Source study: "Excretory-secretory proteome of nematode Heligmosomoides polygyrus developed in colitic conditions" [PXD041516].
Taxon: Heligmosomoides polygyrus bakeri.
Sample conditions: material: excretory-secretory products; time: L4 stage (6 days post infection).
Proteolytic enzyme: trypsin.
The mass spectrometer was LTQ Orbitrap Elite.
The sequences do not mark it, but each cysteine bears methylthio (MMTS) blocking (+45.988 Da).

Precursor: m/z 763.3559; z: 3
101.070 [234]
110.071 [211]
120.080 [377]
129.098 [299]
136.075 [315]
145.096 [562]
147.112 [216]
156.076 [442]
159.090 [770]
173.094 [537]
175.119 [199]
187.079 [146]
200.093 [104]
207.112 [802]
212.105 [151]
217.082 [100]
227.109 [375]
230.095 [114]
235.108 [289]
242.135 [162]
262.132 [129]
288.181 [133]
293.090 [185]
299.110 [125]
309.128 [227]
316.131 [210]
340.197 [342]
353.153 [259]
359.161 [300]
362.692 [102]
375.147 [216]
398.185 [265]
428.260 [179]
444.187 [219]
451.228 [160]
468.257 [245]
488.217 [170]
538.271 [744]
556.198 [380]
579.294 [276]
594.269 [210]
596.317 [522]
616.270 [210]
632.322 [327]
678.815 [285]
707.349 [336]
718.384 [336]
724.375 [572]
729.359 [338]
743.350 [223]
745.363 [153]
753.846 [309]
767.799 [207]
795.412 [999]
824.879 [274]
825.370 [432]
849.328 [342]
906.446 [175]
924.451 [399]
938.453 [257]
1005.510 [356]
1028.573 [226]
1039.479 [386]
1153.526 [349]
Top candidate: TAWEQLGTTFNDEAQQQLAH
Match confidence: 99%
Molecular formula: C99H146N28O35
Theoretical neutral mass: 2287.0505 Da
Error: -2.0 ppm
Share of listed intensity explained: 47%
Backbone bonds with an ion: 13 of 19
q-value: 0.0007
Protein match: GLOBIN domain-containing protein (HPBE_LOCUS8958, A0A183FNA3)
Position in protein: 151-170
Protein's organism: Heligmosomoides polygyrus
Measured neutral mass: 2287.046 Da
Peptide ends: one end was not made by the enzyme
Order taken from the database: T1-A2, W3-E4, G7-F10, L18-A19
Peaks accounted for: 101.070: immonium Q, 110.071: immonium H, 120.080: immonium F, 145.096: a2, 156.076: y1, 159.090: immonium W, 173.094: b2, 316.131: internal WE, 340.197: y3, 362.692: y6²⁺, 444.187: internal WEQ, 451.228: y4-NH3, 468.257: y4, 488.217: b4, 579.294: y5-NH3, 596.317: y5, 616.270: b5, 707.349: y6-NH3, 724.375: y6, 729.359: b6, 795.412: y7, 906.446: y8-H2O, 924.451: y8, 1039.479: y9, 1153.526: y10